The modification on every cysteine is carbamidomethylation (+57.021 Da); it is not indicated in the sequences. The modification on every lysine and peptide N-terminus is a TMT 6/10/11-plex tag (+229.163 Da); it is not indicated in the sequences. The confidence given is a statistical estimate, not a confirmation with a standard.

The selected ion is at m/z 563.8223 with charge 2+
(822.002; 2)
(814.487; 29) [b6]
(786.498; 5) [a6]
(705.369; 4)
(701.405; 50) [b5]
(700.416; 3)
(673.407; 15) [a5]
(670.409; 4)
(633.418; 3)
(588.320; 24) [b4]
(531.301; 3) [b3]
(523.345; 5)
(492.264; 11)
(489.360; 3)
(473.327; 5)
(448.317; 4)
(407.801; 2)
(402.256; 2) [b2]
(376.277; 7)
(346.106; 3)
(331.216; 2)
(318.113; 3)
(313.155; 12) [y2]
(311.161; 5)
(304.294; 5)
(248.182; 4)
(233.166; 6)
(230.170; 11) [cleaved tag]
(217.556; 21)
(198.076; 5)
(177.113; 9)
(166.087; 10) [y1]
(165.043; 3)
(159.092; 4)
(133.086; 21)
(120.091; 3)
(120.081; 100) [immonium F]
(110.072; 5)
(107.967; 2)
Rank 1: ATEGILFF
Confidence: confident
PTMs: only the fixed ones; Monoisotopic mass: 1125.6273 Da; Share of listed intensity explained: 63%; Bond coverage: 6 of 7; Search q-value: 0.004; Source protein: Exosome complex component RRP45 (Exosc9, Q4QR75); Position in protein: 71-78; Observed mass: 1125.630 Da

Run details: Material from Rattus norvegicus was analysed. Sample details: material: adenohypophysis; multiplexed conditions: negative control and GnRH (gonadorelin) treated. Protease used: trypsin. The instrument was Q Exactive HF, and the fragmentation method was HCD.